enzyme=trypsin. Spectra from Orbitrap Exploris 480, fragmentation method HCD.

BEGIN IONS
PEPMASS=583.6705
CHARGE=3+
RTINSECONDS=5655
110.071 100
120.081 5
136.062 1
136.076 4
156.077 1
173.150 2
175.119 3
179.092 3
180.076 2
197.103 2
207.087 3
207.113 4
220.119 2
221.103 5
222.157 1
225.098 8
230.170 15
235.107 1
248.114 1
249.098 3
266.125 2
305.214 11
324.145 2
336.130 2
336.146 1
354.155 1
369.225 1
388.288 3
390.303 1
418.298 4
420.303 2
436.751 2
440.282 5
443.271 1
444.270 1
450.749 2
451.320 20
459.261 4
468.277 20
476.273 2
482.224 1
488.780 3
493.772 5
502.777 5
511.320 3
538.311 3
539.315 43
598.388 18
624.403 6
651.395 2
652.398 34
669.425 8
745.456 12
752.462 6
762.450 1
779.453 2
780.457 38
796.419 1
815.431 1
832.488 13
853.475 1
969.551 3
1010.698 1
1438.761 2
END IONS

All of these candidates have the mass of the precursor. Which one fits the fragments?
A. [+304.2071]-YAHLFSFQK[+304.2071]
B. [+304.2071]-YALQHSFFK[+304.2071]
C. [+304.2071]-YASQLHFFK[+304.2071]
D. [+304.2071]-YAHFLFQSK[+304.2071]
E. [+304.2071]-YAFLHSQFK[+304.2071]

The answer is [+304.2071]-YALQHSFFK[+304.2071], option B.

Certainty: 0.99
Ions assigned: 451.32 y_1, 598.39 y_2, 745.46 y_3, 832.49 y_4, 969.55 y_5, 468.28 b_1, 539.32 b_2, 652.40 b_3, 780.46 b_4, 459.26 b_5++, 502.78 b_6++, 476.27 y_5-H2O++, 762.45 b_4-H2O, 450.75 b_5-NH3++, 493.77 b_6-H2O++, 440.28 a_1, 511.32 a_2, 624.40 a_3, 752.46 a_4, 197.10 internal HS-CO, 207.09 internal HS-H2O, 207.11 internal SF-CO, 225.10 internal HS, 235.11 internal SF, 266.13 internal QH, 110.07 immonium H, 120.08 immonium F, 136.08 immonium Y, 305.21 whole tag